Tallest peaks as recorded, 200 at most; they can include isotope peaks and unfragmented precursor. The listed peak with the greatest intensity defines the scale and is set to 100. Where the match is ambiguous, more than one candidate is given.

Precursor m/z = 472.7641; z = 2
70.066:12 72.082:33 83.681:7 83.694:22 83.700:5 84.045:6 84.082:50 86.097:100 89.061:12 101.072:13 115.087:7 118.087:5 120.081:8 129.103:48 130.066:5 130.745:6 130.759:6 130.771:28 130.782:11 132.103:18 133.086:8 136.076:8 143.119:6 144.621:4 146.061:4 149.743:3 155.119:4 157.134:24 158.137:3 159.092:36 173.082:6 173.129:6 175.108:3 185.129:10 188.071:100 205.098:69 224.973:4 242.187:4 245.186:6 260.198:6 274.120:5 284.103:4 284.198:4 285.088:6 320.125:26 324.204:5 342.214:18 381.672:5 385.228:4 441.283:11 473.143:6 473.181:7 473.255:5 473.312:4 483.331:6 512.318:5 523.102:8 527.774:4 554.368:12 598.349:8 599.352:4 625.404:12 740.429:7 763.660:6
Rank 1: AAKAVLADW [almost certain, 99%]
Elemental formula: C44H69N11O12; Monoisotopic mass: 943.5127 Da; Error: +1.0 ppm; Explained intensity: 44%; Cleavages seen: 5 of 8; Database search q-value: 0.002; Organism: Homo sapiens
Explained peaks: {"86.097": "imm(L/I)", "205.098": "y1", "84.082": "imm(K-NH3)", "159.092": "imm(W)", "72.082": "imm(V)", "320.125": "y2", "342.214": "b4", "554.368": "b6", "625.404": "b7", "441.283": "b5", "115.087": "a2", "740.429": "b8", "324.204": "b4-H2O", "284.198": "int AVL"}

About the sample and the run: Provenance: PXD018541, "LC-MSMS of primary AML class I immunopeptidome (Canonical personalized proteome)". Organism: Homo sapiens. Experimental condition: material: leukemic blasts; clinical group: acute myeloid leukemia; extract: MHC class I peptides. Measurement was carried out with no protease digestion. Tandem mass spectra were obtained on Q Exactive HF.